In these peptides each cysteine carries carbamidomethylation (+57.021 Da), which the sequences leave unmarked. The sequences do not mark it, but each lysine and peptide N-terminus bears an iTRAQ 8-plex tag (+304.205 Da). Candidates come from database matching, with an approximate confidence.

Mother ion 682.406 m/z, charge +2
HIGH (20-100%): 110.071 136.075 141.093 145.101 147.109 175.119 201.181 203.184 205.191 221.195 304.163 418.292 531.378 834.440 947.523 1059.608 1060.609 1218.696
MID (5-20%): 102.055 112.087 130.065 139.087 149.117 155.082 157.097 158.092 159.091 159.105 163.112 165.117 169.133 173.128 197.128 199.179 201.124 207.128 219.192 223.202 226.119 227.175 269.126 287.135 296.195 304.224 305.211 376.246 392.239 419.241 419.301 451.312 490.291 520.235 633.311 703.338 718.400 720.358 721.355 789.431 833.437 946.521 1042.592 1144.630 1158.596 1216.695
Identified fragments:
175.119,y1 +R
304.163,y2 +E
520.235,y4 +SE
633.311,y5 +L
720.358,y6 +S
833.437,y7 +I
946.521,y8 +L
418.292,b1 +L
531.378,b2 +L
158.092,y1-NH3
287.135,y2-NH3
703.338,y6-NH3
102.055,imm E
112.087,imm R-NH3
305.211,whole tag
Best hit: LLISLSEER (confidence 0.99)
Modifications: only the fixed ones
Calculated monoisotopic mass: 1362.8025 Da
Explained intensity: 27%
Bond coverage: 7 of 8
Stretches of unproven order: S6-E7

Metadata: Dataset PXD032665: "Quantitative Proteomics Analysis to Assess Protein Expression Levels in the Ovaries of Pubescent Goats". Organism: Capra hircus. Sample details: strain: Anhui white goat; material: ovary; itraq mix: prepubertal and pubertal ovaries. Enzyme used for proteolysis: trypsin. Source instrument: Q Exactive HF.